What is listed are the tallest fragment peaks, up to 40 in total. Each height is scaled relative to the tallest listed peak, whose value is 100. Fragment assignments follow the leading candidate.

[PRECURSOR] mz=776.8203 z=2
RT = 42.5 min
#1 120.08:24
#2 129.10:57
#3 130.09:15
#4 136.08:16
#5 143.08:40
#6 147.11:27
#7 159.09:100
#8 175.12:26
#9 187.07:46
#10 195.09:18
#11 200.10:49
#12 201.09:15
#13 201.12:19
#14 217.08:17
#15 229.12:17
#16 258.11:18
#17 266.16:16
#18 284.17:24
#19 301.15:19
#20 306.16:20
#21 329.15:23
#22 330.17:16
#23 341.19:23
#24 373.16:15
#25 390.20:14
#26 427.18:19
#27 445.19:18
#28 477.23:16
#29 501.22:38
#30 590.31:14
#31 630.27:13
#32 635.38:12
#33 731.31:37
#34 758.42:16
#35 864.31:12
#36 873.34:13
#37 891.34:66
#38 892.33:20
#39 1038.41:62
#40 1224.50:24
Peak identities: [(147.11, "y1 +K"), (284.17, "y2 +H"), (341.19, "y3 +G"), (501.22, "y4 +C(cam)"), (630.27, "y5 +E"), (731.31, "y6 +T"), (891.34, "y7 +C(cam)"), (1038.41, "y8 +F"), (1224.50, "y9 +W"), (143.08, "b2 +AA"), (200.10, "b3 +G"), (329.15, "b4 +E"), (129.10, "y1-H2O"), (130.09, "y1-NH3"), (266.16, "y2-H2O"), (873.34, "y7-H2O"), (301.15, "a4"), (187.07, "internal-GE"), (195.09, "internal-GH"), (258.11, "internal-AGE"), (120.08, "F immonium"), (159.09, "W immonium")]
Peptide matches: {"AAGEWFC(cam)TEC(cam)GHK": "confident, 99%"}
Mods: carbamidomethylation on C7 and carbamidomethylation on C10 | Molecular formula: C66H93N19O21S2 | Mass error: +1.6 ppm | Backbone bonds with an ion: 11 of 12 | Protein: SPFH domain-containing protein (TDE_2485, Q73JS5) | Location: 354-366 | Taxon: Treponema denticola | Precursor neutral mass: 1551.626 Da | Residues the ladder does not order: none

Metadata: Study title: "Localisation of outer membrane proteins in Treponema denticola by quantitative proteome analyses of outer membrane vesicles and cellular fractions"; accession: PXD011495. Source species: Treponema denticola ATCC 35405. Experimental condition: strain: ATCC 35405. The protein sample was treated with trypsin for digestion. Measured on Q Exactive (HCD).